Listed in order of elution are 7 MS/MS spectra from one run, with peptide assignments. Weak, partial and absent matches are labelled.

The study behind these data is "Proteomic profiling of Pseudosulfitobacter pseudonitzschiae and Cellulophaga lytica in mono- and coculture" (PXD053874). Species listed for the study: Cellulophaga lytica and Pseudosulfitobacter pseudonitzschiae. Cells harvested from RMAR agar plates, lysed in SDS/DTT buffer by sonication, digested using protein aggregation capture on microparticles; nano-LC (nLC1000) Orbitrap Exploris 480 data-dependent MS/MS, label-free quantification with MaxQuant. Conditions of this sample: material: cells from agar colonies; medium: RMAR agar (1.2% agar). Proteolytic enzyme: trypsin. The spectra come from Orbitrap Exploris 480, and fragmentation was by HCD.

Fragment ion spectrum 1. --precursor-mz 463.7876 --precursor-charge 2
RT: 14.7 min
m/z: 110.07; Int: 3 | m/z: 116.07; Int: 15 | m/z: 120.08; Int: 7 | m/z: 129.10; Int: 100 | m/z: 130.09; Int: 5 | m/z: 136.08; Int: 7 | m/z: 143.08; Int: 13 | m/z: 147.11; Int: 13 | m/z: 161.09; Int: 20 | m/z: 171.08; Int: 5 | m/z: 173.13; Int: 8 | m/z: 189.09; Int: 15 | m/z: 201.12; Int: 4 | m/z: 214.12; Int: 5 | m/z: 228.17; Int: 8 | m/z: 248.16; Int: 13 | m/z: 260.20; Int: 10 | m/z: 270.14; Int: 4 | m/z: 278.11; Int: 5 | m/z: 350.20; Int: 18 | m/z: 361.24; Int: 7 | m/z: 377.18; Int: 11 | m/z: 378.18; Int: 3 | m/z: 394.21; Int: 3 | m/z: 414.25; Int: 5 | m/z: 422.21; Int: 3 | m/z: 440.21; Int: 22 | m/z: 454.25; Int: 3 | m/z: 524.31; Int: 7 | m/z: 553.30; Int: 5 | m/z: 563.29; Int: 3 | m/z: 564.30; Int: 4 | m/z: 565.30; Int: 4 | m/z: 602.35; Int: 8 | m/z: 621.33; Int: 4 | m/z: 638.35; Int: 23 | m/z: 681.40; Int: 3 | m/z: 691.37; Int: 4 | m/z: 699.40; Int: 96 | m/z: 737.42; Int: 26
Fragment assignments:
y1 +K 147.11
y2 +L 260.20
y6 602.35
y7 +P 699.40
y7++ 350.20
y8++ +K 414.25
b2 +VK 228.17
y1-H2O 129.10
y1-NH3 130.09
y7-H2O 681.40
PGGLD internal 440.21
PGGLDL internal 553.30
Peptide: VKPGGLDLK, 0.99

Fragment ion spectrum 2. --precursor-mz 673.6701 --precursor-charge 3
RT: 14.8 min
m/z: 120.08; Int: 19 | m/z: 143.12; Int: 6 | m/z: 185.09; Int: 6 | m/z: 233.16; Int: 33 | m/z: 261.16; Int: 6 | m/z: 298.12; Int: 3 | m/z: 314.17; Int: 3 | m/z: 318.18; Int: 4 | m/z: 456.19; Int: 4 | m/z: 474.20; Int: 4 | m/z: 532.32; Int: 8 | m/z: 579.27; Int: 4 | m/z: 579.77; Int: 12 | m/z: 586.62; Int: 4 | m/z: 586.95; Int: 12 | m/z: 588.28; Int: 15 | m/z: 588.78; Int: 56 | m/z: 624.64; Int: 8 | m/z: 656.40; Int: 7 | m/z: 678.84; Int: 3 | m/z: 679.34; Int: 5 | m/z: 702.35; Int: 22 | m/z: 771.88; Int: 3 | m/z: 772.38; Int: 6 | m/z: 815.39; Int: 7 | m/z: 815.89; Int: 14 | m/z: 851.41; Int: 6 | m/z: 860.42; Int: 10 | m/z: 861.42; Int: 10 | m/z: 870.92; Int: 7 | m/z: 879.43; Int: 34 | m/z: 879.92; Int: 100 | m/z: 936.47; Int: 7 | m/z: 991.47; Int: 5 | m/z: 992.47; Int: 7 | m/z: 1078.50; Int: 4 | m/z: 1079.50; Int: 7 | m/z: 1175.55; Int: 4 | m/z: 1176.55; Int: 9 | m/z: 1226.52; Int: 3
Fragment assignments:
y5 532.32
y12++ 678.84
y14++ +GE 771.88
y15++ +S 815.39
y17++ +GA 879.43
y17+++ 586.62
b2 +FI 261.16
b3 +G 318.18
y17-NH3++ 870.92
a2 233.16
immonium F 120.08
y17+++ 13C 586.95
y12++ 13C 679.34
y14++ 13C 772.38
y15++ 13C 815.89
y17++ 13C 879.92
Peptide: FIGASGEHIDRMGDKASAR isolated at M+1, 0.90

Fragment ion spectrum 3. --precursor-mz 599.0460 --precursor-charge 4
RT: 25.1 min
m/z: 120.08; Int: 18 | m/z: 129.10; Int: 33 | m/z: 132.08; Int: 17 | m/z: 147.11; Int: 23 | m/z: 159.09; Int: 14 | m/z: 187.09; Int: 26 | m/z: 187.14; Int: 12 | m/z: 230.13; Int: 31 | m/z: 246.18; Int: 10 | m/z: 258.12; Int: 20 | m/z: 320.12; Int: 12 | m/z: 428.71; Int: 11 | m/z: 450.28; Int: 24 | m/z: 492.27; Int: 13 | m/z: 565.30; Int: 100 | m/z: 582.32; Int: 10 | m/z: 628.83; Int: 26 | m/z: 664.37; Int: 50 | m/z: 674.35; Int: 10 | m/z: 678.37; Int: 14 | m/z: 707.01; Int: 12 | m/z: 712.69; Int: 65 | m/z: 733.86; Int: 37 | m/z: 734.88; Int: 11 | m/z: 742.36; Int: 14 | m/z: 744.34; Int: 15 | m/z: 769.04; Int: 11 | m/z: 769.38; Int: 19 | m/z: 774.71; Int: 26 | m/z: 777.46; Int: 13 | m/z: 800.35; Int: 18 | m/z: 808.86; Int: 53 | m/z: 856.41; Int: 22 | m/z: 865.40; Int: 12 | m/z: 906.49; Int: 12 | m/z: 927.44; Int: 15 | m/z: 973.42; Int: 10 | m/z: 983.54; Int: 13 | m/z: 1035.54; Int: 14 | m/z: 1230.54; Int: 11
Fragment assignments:
y1 +K 147.11
y2 +V 246.18
y4 +GF 450.28
y5 +N[+0.9840] 565.30
y6 +V 664.37
y7 +I 777.46
y8 +E 906.49
y9 +E 1035.54
y10++ +K 582.32
y12++ +C[+71.0371]E 733.86
y13++ +A 769.38
y17+++ 674.35
y18+++ +D 712.69
y19+++ +W 774.71
b2 +AW 258.12
b6 742.36
b7 +N 856.41
b7++ 428.71
b8 +A 927.44
b10 +C[+71.0371]E 1230.54
b12++ +KE 744.34
b13++ +E 808.86
b14++ +I 865.40
y1-H2O 129.10
b13-NH3++ 800.35
a2 230.13
N[+0.9840]GF internal 320.12
immonium F 120.08
immonium W 159.09
Peptide: AWDRVNNAC[+71.0371]EKEEIVN[+0.9840]GFVK, 0.90

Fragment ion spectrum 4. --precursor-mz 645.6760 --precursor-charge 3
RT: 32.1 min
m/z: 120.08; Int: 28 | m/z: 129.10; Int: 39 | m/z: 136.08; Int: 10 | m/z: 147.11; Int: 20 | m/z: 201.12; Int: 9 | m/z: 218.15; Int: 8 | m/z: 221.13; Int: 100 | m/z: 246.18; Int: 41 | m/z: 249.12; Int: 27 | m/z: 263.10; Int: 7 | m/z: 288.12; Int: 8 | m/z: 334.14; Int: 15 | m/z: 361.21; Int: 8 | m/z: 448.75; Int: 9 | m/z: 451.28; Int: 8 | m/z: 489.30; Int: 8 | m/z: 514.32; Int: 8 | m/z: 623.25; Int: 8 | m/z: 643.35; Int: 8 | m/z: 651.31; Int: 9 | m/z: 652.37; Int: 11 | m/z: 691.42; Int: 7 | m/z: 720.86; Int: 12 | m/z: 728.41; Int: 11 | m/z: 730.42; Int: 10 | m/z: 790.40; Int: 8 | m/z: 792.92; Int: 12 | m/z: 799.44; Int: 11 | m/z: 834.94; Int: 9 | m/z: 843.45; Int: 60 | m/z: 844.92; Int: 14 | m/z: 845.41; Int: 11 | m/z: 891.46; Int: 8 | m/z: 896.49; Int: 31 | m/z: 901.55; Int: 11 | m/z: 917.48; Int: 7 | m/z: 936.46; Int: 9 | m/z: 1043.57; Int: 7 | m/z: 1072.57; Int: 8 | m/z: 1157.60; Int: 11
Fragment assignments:
y1 +K 147.11
y2 +V 246.18
y3 +D 361.21
y4 +K 489.30
y5 +Y 652.37
y6 +F 799.44
y7 +P 896.49
y7++ 448.75
y9 +NF 1157.60
y10++ +K 643.35
y12++ +GL 728.41
y13++ +E 792.92
y14++ +T 843.45
b2 +TF 249.12
b8 891.46
b14++ 844.92
y1-H2O 129.10
y14-NH3++ 834.94
a2 221.13
TEG internal 288.12
PFYKD internal 651.31
immonium F 120.08
immonium Y 136.08
Peptide: TFTEGLKNFPFYKDVK isolated at M+1, 0.99

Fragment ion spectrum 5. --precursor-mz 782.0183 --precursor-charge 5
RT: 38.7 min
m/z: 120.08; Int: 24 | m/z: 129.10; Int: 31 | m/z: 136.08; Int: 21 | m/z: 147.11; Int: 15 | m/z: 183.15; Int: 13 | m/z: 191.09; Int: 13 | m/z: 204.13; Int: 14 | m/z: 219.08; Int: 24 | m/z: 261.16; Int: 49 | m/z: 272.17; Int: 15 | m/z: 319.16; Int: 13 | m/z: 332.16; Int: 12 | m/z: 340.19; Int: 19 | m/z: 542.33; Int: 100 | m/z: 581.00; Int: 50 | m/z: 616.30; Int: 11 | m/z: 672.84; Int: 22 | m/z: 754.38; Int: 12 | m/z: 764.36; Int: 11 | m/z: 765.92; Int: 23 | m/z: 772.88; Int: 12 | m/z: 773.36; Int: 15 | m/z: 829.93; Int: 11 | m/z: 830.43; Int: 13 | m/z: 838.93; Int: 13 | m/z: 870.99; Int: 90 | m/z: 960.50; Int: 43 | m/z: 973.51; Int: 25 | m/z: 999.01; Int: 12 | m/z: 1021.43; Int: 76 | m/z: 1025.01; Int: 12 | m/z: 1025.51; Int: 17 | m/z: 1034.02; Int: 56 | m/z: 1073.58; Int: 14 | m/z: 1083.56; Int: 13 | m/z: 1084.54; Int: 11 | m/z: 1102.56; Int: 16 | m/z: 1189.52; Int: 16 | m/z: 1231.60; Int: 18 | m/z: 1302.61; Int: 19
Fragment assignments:
y1 +K 147.11
y2 +G 204.13
y3 +N(+0.98) 319.16
y10 960.50
y11 +L 1073.58
y15++ 765.92
y17++ +PL 870.99
y17+++ 581.00
b16++ 838.93
b19++ +FQD 1034.02
b20++ +V 1083.56
y1-H2O 129.10
b16-H2O++ 829.93
b19-H2O++ 1025.01
b19-NH3++ 1025.51
PLE internal 340.19
immonium F 120.08
immonium Y 136.08
b16-H2O++ 13C 830.43
Peptide: EYVGLGIKPAKADGNYFQDVPLEISKLPTGSLSVN(+0.98)GK, 0.90

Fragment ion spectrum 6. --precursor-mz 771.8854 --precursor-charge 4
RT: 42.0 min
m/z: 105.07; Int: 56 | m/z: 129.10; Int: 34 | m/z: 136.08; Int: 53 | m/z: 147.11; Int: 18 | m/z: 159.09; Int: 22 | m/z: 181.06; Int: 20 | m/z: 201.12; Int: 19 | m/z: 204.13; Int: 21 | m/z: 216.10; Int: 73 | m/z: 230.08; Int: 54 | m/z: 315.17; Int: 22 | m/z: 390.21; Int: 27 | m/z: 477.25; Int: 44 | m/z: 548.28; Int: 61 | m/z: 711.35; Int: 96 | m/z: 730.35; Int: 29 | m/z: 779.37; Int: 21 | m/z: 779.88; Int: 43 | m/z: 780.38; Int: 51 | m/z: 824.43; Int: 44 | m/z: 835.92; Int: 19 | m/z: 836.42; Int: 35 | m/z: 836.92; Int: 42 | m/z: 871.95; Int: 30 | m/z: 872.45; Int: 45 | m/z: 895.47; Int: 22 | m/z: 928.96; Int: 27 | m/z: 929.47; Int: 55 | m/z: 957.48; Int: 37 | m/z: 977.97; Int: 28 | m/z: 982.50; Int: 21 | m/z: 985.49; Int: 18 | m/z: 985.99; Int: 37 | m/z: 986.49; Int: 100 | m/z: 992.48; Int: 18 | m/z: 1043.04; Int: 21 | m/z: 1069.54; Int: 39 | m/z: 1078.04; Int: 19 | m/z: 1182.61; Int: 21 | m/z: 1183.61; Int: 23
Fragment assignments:
y1 +K 147.11
y2 +G 204.13
y3 +W 390.21
y4 +S 477.25
y5 +A 548.28
y6 +Y 711.35
y7 +L 824.43
y8 +A 895.47
y9 +S 982.50
y10 +S 1069.54
y11 +L 1182.61
b2 +SQ 216.10
y1-H2O 129.10
SL internal 201.12
ND internal 230.08
SLN internal 315.17
immonium Y 136.08
immonium W 159.09
y11 13C 1183.61
Peptide: SQTSLNHYWN(+0.98)INDKSILSSALYASWGK, 0.30 or SQTSLN(+0.98)HYWNINDKSILSSALYASWGK, 0.30 or SQTSLNHYWNIN(+0.98)DKSILSSALYASWGK, 0.25 or SQTSLNHYWNINDKSILSSALYASWGK isolated at M+1, 0.05

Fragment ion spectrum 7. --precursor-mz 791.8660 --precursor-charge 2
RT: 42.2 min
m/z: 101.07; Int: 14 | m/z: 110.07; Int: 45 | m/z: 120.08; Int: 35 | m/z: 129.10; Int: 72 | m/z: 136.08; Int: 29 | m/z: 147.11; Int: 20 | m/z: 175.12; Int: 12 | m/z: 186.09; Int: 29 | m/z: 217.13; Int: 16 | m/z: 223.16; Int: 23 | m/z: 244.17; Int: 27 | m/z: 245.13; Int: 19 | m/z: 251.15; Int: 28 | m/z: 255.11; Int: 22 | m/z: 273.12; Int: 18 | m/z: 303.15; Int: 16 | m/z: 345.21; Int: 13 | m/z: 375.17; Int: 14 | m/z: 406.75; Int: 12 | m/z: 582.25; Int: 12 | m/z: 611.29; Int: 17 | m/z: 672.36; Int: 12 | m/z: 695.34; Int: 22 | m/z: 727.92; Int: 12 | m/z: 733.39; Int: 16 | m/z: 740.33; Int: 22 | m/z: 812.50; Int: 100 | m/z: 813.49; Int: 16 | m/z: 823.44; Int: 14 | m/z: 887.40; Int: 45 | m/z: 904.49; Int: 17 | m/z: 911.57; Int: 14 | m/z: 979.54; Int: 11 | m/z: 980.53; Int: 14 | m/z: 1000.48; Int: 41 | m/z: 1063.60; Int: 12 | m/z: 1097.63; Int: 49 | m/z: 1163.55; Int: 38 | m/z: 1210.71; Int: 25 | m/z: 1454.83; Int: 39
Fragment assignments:
y1 +K 147.11
y2 +P 244.17
y3 +T 345.21
y5 +YC 611.29
y6 +E 740.33
y7 +F 887.40
y8 +L 1000.48
y9 +Y 1163.55
b2 +AN 186.09
b3 +S 273.12
y1-H2O 129.10
b3-H2O 255.11
immonium F 120.08
immonium Y 136.08
Peptide: ANSFYLFEYCTPK, 0.90